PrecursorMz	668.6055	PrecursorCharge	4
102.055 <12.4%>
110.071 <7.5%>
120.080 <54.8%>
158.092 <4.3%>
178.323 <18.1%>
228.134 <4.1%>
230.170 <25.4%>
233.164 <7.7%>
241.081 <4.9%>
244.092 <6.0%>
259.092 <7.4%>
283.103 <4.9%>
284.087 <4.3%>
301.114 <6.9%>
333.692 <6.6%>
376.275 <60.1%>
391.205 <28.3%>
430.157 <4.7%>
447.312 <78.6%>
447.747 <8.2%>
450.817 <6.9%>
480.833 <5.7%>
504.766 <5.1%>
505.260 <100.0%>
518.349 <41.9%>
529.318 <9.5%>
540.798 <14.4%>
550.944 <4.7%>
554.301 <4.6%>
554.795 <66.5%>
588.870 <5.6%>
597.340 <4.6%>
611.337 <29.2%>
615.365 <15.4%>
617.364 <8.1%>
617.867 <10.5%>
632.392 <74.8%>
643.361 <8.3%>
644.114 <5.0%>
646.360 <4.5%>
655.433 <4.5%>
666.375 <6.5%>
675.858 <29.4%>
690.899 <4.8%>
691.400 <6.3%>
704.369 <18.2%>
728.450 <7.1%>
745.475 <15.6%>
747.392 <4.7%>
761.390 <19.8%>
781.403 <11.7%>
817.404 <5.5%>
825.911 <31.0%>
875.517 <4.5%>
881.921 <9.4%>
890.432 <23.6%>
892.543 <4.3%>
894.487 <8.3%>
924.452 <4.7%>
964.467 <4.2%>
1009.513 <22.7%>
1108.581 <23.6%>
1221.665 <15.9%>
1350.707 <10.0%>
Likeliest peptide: (tmt)-LGEHN(deam)INVLEGNEQFVNSAK(tmt), probability 90%
PTMs: a TMT 6/10/11-plex tag on the N-terminus, deamidation on N5 and a TMT 6/10/11-plex tag on K20 | Monoisotopic mass: 2670.4019 Da | Mass error: -3.4 ppm | Share of listed intensity explained: 32% | Bonds covered: 8 of 19 | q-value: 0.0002
Annotated peaks: 102.055 (immonium E), 110.071 (immonium H), 120.080 (immonium F), 230.170 (intact tag), 283.103 (int EGN-H2O), 301.114 (int EGN), 333.692 (b(4)++), 376.275 (y(1)), 391.205 (b(5)++), 430.157 (int EGNE), 447.312 (y(2)), 447.747 (b(6)++), 504.766 (b(7)++), 529.318 (b(3)), 554.301 (b(8)++), 666.375 (b(4)), 781.403 (b(5)), 894.487 (b(6))

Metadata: Sample origin: Mus musculus. The digest was prepared with trypsin. Run on Orbitrap Fusion Lumos.